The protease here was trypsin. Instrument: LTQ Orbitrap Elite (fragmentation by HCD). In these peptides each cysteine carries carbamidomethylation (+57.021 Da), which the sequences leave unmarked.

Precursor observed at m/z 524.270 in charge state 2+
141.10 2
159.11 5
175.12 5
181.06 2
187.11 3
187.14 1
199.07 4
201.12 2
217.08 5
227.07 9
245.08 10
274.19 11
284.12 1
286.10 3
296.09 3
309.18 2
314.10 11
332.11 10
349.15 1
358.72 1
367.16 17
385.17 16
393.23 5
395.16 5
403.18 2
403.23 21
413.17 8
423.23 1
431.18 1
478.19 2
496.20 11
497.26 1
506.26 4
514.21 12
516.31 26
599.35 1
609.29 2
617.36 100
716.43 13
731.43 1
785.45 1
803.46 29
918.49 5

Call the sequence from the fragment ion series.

Neutral mass 1046.525 Da (precursor m/z 524.270, 2+).

y ions: C-terminus first, starting mass water plus a proton (19.018):
y1 175.12: +156.10 = R
y2 274.19: +99.07 = V
y3 403.23: +129.04 = E
y4 516.31: +113.08 = L/I
y5 617.36: +101.05 = T
y6 716.43: +99.07 = V
y7 803.46: +87.03 = S
y8 918.49: +115.03 = D
Last y ion to MH+: 129.04 = E

b ladder as read from the N-terminus, with a proton (1.007) as the base:
b2 245.08: +244.07 = tentatively D + E, or M(+15.99) + P, order unknown
b3 332.11: +87.03 = S
b4 431.18: +99.07 = V

Matched peptide: EDSVTIEVR. Calculated mass: 1046.524 Da. Caveat: nothing in these steps tells L from I.

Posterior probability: 99%
What each peak is: {"159.11": "SV-CO internal", "175.12": "y1", "187.11": "SV internal", "201.12": "VT internal", "217.08": "a2", "227.07": "b2-H2O", "245.08": "b2", "274.19": "y2", "309.18": "y5²⁺", "314.10": "b3-H2O", "332.11": "b3", "358.72": "y6²⁺", "393.23": "y7-H2O²⁺", "403.18": "a4", "403.23": "y3", "413.17": "b4-H2O", "431.18": "b4", "514.21": "b5-H2O", "516.31": "y4", "599.35": "y5-H2O", "617.36": "y5", "716.43": "y6", "785.45": "y7-H2O", "803.46": "y7", "918.49": "y8"}